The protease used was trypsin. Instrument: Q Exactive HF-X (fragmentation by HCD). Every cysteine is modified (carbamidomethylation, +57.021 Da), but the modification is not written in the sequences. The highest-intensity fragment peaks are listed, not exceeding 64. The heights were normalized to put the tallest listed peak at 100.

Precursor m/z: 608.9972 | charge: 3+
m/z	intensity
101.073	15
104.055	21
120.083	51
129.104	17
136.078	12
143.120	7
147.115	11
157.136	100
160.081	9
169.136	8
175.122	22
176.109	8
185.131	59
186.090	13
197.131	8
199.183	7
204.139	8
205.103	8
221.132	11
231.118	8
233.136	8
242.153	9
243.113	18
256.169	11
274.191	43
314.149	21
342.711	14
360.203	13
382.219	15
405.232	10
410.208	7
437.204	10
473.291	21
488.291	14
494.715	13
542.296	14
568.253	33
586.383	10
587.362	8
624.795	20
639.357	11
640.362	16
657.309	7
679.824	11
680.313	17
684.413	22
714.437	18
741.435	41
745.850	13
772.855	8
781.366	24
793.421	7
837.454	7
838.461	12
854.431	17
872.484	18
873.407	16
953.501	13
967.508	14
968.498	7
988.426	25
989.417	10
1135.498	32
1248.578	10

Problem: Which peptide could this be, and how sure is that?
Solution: MTVGHVTQVMGPVVDVR
ID confidence: 98%

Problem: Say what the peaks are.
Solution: y(2) = 274.191; y(7) = 741.435; y(1) = 175.122; y(6) = 684.413; Imm-M = 104.055; y(8) = 872.484; b(8) = 854.431; Imm-Q = 101.073; y(6)++ = 342.711; y(4) = 488.291; b(9) = 953.501; y(16)-H2O++ = 838.461; a(2) = 205.103; y(5) = 587.362

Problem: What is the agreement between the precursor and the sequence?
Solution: Theoretical m/z = 608.9868, thus error = +17.1 ppm.

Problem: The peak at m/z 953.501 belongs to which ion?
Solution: mz=953.501; ion=b(9); description=the first 9 residues (MTVGHVTQV), charge 1+